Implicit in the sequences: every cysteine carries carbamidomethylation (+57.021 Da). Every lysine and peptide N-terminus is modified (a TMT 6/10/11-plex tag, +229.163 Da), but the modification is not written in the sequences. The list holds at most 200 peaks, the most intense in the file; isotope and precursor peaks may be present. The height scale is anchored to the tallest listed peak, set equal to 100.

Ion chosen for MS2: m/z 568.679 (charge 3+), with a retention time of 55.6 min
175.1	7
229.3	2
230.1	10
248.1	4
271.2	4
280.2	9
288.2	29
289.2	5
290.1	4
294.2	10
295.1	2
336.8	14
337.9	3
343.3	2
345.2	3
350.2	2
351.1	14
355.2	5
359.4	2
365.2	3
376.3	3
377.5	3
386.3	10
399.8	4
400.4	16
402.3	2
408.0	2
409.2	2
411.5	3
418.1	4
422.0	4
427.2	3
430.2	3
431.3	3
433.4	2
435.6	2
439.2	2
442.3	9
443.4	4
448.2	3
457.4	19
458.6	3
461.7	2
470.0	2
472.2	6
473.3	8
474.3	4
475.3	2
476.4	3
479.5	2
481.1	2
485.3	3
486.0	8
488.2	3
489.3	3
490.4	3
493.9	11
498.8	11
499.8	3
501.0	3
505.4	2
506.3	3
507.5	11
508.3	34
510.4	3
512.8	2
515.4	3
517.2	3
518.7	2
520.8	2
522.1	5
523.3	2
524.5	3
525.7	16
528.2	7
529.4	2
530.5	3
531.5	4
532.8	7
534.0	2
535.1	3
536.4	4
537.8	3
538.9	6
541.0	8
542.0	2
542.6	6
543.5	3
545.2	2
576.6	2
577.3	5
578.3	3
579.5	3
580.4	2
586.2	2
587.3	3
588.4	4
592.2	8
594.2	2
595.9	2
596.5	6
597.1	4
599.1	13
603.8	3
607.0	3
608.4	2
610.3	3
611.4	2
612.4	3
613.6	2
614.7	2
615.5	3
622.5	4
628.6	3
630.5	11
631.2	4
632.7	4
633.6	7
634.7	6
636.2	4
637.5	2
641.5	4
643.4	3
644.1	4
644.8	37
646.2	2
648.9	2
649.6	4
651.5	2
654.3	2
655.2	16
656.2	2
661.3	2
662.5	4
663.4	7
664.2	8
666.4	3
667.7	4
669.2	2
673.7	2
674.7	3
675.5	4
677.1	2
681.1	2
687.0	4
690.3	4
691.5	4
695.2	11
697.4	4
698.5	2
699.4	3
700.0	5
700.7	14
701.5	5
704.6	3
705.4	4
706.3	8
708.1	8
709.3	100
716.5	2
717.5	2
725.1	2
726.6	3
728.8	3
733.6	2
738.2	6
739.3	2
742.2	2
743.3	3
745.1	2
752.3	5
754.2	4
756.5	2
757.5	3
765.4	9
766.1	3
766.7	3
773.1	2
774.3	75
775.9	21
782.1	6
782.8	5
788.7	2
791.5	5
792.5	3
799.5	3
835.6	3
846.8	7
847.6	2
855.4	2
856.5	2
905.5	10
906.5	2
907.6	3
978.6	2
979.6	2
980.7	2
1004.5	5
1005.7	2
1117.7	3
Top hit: KLVNTLCEIR - firm, 99%
Theoretical neutral mass: 1703.0170 Da; Share of listed intensity explained: 30%; Bonds covered: 9 of 9; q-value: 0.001
Fragment matches: 288.2 y(2) +IR; 577.3 y(4) +CE; 791.5 y(6) +TL; 905.5 y(7) +N; 1117.7 y(9) +LV; 294.2 b(1)^2+ +K; 700.7 b(2) +L; 351.1 b(2)^2+; 457.4 b(4)^2+ +VN; 508.3 b(5)^2+ +T; 644.8 b(7)^2+ +LC; 709.3 b(8)^2+ +E; 765.4 b(9)^2+ +I; 336.8 y(5)-H2O^2+; 493.9 y(8)-H2O^2+; 400.4 b(3)^2+ or y(3)-NH3; 701.5 b(2) isotope; 792.5 y(6) isotope; 906.5 y(7) isotope

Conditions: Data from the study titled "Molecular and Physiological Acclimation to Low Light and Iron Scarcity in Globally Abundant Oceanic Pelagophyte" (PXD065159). The biological source of the sample is Pelagomonas calceolata. Sample conditions: strain: CCMP1756; material: cells; medium: Aquil synthetic seawater; mixed conditions: iron replete, deplete and resupply at high and low light, day and night, plus pooled reference; fraction: 10. Cleavage enzyme: trypsin. Acquisition: CID on LTQ Orbitrap Velos. The fragment scans are low resolution (about ±0.5 m/z).